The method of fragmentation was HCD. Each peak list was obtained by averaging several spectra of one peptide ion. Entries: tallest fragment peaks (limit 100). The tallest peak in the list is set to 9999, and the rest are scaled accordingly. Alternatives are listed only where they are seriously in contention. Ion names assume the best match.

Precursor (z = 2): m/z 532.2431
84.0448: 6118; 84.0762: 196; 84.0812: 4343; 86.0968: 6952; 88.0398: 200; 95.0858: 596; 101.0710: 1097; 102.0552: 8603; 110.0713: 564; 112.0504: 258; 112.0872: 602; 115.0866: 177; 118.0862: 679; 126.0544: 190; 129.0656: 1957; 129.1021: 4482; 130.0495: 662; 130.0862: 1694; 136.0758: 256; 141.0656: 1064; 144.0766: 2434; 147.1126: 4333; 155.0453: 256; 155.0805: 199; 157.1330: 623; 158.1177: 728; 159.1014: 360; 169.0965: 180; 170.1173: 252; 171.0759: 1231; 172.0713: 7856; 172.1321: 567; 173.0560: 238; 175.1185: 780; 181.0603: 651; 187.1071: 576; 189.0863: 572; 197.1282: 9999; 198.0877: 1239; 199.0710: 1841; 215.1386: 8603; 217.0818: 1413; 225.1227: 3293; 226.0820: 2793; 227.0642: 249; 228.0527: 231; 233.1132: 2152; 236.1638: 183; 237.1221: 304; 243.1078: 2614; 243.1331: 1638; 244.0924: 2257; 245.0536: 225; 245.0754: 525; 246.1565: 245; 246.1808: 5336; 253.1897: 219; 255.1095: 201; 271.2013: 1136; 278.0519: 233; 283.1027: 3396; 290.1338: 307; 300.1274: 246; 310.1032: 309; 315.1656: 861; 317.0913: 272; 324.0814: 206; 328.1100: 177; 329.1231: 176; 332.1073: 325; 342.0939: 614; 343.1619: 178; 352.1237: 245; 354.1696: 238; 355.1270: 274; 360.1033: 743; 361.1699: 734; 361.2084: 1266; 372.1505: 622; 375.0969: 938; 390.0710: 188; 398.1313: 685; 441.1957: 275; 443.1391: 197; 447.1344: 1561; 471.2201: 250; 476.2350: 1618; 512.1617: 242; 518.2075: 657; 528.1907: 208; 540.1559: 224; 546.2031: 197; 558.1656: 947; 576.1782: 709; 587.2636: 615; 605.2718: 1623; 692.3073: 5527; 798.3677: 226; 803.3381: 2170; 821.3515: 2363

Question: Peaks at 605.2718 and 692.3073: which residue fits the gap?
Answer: For a gap of 87.0355, the match is serine (S), with residue mass 87.0320.

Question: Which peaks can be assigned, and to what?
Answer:
147.1126  y1 +K
246.1808  y2 +V
361.2084  y3 +D
476.2350  y4 +D
605.2718  y5 +E
692.3073  y6 +S
821.3515  y7 +E
243.1331  b2 +EL
129.1021  y1-H2O
130.0862  y1-NH3
587.2636  y5-H2O
803.3381  y7-H2O
225.1227  b2-H2O
354.1696  b3-H2O
441.1957  b4-H2O
102.0552  a1
215.1386  a2
332.1073  internal-SED
342.0939  internal-EDD-H2O
360.1033  internal-EDD
447.1344  internal-SEDD
84.0448  imm. E-H2O
84.0812  imm. K-NH3
86.0968  imm. L/I
88.0398  imm. D

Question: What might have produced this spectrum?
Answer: ELESEDDVK
Probability correct: 0.99
Next best: none found

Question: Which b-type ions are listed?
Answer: b2.

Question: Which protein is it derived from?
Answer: Heterogeneous nuclear ribonucleoprotein F (Hnrnpf, Q9Z2X1), residues 60 to 68.